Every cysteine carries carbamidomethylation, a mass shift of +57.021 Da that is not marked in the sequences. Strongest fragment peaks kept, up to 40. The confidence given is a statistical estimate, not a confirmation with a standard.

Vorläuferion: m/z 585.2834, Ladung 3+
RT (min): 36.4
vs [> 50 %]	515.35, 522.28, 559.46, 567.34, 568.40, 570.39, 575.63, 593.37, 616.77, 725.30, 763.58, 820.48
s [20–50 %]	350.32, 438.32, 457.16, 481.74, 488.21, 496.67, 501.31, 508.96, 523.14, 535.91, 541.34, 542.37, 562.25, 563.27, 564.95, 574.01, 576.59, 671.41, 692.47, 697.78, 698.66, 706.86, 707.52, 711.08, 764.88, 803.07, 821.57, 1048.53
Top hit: DLLDLTCACVASM[Oxidation]IR 0.99
Modified residues: oxidation on M13
Molecular formula: C71H124N20O25S3
Theoretical neutral mass: 1752.8209 Da
Explained intensity: 32%
Protein's organism: Leishmania infantum
Observed mass: 1752.828 Da
Peak identities:
* 763.58 = y13++
* 593.37 = y5
* 522.28 = y4
* 570.39 = b5
* 616.77 = b11++
* 542.37 = y9++
* 457.16 = b4
* 692.47 = y6
* 706.86 = y12++
* 671.41 = b6
* 523.14 = y4 iso1

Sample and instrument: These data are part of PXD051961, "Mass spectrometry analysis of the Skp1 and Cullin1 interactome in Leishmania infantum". Sample origin: Leishmania infantum. Recorded for this sample: material: promastigote cells; genotype: 3xmyc-mCherry::SKP1 tagged; treatment: anti-myc pull-down, bait SKP1; extract: anti-myc immunoprecipitate, on-bead tryptic digest. Digestion of the proteins employed trypsin. Note that the data were acquired on LTQ Orbitrap Velos with CID fragmentation. Fragment tolerance: 0.5 m/z.